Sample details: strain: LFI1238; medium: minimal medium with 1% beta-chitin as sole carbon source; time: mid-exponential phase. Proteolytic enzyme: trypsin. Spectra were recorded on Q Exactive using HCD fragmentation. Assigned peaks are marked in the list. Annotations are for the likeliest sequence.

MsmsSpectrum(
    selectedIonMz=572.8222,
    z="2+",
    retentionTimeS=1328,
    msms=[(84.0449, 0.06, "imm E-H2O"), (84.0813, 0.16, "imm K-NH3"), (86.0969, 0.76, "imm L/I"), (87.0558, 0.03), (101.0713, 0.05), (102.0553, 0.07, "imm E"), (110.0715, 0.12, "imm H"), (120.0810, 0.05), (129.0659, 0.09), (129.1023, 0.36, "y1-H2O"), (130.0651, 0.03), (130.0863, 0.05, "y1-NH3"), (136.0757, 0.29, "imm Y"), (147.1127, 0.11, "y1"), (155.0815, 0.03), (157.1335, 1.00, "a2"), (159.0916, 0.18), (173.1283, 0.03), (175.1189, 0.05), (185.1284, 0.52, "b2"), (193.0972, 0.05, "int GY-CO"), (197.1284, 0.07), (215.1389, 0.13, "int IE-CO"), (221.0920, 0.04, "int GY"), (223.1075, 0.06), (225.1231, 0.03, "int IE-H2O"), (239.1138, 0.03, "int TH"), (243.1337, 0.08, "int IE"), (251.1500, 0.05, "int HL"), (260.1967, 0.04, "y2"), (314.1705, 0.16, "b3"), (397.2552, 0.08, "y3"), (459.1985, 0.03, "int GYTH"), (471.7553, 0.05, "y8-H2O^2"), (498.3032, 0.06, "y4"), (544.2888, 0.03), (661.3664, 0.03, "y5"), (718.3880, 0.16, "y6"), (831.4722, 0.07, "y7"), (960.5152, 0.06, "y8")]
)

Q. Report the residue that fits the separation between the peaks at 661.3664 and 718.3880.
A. The separation is 57.0216, consistent with glycine (G) at residue mass 57.0215.

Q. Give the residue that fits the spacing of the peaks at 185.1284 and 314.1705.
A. It works out to 129.0421, which fits glutamate (E) (residue mass 129.0426).

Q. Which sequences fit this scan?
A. AIELGYTHLK
Certainty: very high, 99%